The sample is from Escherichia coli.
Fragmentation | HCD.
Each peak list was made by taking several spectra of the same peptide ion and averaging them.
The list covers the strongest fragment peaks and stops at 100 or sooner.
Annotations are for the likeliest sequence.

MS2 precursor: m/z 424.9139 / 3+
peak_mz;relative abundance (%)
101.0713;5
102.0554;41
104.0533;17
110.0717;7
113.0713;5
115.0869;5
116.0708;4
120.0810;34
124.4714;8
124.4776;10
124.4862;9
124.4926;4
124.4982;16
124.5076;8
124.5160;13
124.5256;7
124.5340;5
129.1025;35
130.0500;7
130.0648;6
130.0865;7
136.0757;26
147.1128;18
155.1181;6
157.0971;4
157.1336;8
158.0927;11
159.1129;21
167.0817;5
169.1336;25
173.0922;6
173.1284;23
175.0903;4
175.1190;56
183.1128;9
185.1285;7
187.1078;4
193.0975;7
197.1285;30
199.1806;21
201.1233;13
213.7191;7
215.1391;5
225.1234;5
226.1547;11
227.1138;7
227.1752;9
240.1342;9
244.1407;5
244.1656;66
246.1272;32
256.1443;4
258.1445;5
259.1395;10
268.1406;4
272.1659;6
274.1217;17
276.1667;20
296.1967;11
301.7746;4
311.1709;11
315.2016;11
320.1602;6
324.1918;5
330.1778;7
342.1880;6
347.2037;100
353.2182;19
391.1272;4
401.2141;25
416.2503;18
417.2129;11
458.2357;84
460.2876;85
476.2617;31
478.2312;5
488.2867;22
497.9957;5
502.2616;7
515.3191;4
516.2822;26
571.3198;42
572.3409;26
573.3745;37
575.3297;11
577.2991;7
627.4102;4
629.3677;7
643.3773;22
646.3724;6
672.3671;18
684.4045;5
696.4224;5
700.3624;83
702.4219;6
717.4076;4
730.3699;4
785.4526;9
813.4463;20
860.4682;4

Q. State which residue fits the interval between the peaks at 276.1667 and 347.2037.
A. Between the peaks lies a gap of 71.0370, matching alanine (A), for which the residue mass is 71.0371.

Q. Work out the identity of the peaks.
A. 175.1190 [y1 +R], 276.1667 [y2 +T], 347.2037 [y3 +A], 460.2876 [y4 +L], 573.3745 [y5 +L], 244.1407 [b2 +SR], 458.2357 [b4 +VD], 571.3198 [b5 +I], 700.3624 [b6 +E], 813.4463 [b7 +L], 158.0927 [y1-NH3], 259.1395 [y2-NH3], 330.1778 [y3-NH3], 684.4045 [y6-H2O], 227.1138 [b2-NH3], 672.3671 [a6], 785.4526 [a7], 102.0554 [immonium E]

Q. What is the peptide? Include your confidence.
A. SRVDIELLATR (near certain, 99%)

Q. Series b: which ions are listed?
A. b2, b4, b5, b6 and b7.